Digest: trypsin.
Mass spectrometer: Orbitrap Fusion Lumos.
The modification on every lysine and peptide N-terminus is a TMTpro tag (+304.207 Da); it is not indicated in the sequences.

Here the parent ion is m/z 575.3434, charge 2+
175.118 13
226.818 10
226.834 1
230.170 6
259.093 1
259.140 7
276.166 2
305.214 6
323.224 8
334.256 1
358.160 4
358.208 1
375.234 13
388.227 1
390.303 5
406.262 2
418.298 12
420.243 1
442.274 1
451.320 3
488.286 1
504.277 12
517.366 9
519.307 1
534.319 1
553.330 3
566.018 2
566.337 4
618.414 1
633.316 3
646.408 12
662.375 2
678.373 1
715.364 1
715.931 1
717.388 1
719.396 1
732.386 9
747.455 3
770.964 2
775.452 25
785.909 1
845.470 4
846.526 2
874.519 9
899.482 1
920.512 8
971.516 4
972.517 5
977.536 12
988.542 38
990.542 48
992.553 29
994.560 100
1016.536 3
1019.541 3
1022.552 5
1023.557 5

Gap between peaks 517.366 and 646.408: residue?
Here the gap is 129.042, a match for glutamate (E) with its residue mass of 129.043.

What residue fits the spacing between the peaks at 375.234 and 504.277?
The gap is 129.043, which matches glutamate (E), residue mass 129.043.

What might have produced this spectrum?
IVEEVTR [99%]

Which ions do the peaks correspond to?
175.118  y1
259.140  y2-17
276.166  y2
305.214  whole tag
358.160  int. VEE
358.208  y3-17
375.234  y3
390.303  a1
418.298  b1
504.277  y4
517.366  b2
566.337  precursor-18^2+
618.414  a3
633.316  y5
646.408  b3
715.364  y6-17
732.386  y6
747.455  a4
775.452  b4
846.526  a5
874.519  b5

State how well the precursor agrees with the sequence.
Theoretical m/z = 575.3436, thus error = -0.3 ppm.